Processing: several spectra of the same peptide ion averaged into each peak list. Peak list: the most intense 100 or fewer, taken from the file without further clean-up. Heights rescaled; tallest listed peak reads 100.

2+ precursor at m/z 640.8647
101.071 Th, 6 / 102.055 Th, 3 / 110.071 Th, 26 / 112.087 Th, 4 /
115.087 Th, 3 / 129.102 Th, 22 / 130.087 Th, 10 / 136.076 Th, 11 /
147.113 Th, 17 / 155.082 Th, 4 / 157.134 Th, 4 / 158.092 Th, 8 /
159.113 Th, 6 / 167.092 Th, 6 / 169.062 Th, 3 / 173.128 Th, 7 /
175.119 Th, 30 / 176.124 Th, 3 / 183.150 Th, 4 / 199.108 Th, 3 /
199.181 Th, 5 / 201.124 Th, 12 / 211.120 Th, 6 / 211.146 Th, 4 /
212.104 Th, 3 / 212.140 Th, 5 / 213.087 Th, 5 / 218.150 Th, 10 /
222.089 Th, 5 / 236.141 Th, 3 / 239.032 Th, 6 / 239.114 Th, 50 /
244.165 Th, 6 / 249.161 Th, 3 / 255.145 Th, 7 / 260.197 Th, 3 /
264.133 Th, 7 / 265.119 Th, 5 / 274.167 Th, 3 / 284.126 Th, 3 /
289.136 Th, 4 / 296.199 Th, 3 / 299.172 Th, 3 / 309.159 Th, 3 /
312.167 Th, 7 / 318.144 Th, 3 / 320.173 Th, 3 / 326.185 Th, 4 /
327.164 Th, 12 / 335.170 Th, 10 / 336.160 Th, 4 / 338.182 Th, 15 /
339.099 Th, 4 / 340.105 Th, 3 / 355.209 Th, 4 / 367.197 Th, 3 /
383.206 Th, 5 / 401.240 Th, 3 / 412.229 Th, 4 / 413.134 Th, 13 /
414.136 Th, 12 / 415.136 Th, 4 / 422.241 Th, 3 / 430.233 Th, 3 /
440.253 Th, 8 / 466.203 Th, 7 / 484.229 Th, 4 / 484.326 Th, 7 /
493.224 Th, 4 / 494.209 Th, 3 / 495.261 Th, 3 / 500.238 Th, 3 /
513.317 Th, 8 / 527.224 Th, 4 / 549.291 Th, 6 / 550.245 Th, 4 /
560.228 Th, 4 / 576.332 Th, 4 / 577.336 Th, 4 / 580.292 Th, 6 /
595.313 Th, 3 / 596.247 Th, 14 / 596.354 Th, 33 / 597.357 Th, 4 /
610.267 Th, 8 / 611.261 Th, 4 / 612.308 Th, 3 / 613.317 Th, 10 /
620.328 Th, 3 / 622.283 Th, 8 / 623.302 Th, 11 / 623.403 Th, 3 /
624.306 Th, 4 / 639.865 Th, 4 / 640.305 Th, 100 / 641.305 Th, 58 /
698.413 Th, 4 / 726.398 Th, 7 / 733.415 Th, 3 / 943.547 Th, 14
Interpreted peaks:
147.11,y1
218.15,y2
355.21,y3
412.23,y4
549.29,y5
620.33,y6
733.42,y7
943.55,y9
239.11,b2
338.18,b3
129.10,y1-H2O
130.09,y1-NH3
201.12,y2-NH3
320.17,b3-H2O
211.12,a2
110.07,immonium H
Peptide candidates: {"THVPLLAHGHAK": "secure"}
PTMs: none
Elemental formula: C58H93N19O14
Explained intensity: 24%
Taxon: Escherichia coli
Order not shown by the fragments: T1-H2, P4-L5

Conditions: Organism of origin: Escherichia coli. Peptides were fragmented with HCD.